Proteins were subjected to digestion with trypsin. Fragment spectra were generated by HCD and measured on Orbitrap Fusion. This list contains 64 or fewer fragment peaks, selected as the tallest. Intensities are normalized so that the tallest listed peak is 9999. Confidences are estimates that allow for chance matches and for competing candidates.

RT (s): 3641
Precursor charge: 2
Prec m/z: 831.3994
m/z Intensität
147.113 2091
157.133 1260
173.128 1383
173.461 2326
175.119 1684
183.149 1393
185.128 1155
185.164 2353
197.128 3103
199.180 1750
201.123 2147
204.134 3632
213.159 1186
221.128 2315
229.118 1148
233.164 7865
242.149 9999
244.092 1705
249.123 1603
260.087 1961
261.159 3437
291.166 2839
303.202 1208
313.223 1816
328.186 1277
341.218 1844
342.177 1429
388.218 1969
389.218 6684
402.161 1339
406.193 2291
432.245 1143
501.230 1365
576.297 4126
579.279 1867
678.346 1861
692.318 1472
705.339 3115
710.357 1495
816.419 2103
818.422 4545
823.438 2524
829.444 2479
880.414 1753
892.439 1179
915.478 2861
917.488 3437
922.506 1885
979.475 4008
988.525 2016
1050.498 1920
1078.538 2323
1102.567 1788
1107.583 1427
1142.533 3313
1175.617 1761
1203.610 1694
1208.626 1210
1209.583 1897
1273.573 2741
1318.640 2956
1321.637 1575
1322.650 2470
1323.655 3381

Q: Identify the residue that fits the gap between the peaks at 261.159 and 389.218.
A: Observed 128.059, residue mass 128.059, matched to glutamine (Q).

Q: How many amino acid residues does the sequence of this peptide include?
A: 14 residues in total.

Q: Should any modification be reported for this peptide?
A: Yes. Modification list: oxidation on M10.

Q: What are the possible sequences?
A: FIQMYSDVVM(ox)EVGK
Confidence in the match: 0.99

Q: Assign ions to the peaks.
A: [(233.164, "a(2)"), (389.218, "b(3)"), (979.475, "y(9)"), (204.134, "y(2)"), (261.159, "b(2)"), (1142.533, "y(10)"), (915.478, "y(9)-64"), (1273.573, "y(11)"), (1078.538, "y(10)-64"), (147.113, "y(1)"), (1209.583, "y(11)-64"), (579.279, "y(5)"), (678.346, "y(6)"), (692.318, "y(12)-18^2"), (303.202, "y(3)"), (892.439, "y(8)"), (432.245, "y(4)")]

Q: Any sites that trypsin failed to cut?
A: There are none.